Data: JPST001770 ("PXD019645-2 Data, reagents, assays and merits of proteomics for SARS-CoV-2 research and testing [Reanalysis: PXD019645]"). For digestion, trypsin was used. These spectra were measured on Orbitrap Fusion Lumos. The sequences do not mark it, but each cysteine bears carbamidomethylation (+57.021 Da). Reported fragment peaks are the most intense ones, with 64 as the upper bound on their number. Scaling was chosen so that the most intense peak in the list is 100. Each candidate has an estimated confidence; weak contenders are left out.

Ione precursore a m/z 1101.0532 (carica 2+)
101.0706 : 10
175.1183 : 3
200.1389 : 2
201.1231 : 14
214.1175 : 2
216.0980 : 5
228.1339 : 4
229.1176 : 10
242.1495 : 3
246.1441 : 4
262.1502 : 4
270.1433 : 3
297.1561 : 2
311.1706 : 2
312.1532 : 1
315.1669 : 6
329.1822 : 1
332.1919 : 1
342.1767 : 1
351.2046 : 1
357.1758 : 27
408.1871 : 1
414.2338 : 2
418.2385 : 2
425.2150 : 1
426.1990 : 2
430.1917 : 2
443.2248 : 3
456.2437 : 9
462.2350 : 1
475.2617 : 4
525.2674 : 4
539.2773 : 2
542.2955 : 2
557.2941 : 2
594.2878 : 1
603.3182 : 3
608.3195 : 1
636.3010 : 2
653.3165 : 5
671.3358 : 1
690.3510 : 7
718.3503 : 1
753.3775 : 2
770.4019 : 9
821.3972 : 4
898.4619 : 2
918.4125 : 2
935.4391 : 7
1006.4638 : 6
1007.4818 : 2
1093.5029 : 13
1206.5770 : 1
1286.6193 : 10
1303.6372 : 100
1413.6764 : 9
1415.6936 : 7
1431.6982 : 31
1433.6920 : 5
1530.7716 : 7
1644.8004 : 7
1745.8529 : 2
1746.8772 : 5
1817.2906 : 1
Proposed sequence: DLQVTNVQPLSANMSQGGVSR
P(correct): 0.99
Modified residues: none | Chemical formula: C90H153N29O33S | Explained intensity: 87% | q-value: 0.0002 | Measured neutral mass: 2200.092 Da
Fragment annotation: 1303.6372: y13 | 1431.6982: y14 | 357.1758: b3 | 201.1231: a2 | 1093.5029: y11 | 229.1176: b2 | 101.0706: imm. Q | 1286.6193: y13-NH3 | 1413.6764: y14-H2O | 456.2437: b4 | 770.4019: b7 | 1530.7716: y15 | 935.4391: y9 | 1644.8004: y16 | 690.3510: y7 | 1006.4638: y10 | 315.1669: internal VTN | 653.3165: b6-H2O | 216.0980: internal TN | 262.1502: y2 | 228.1339: internal QV | 475.2617: y5 | 821.3972: y8 | 603.3182: y6 | 242.1495: internal LQ | 443.2248: internal QVTN | 175.1183: y1 | 1745.8529: y17 | 753.3775: b7-NH3 | 200.1389: internal QV-CO | 297.1561: internal VTN-H2O | 539.2773: b5-H2O | 414.2338: internal VTNV | 557.2941: b5 | 418.2385: y4 | 898.4619: b8 | 214.1175: internal NV | 918.4125: y9-NH3 | 1206.5770: y12 | 671.3358: b6 | 342.1767: internal NVQ | 329.1822: a3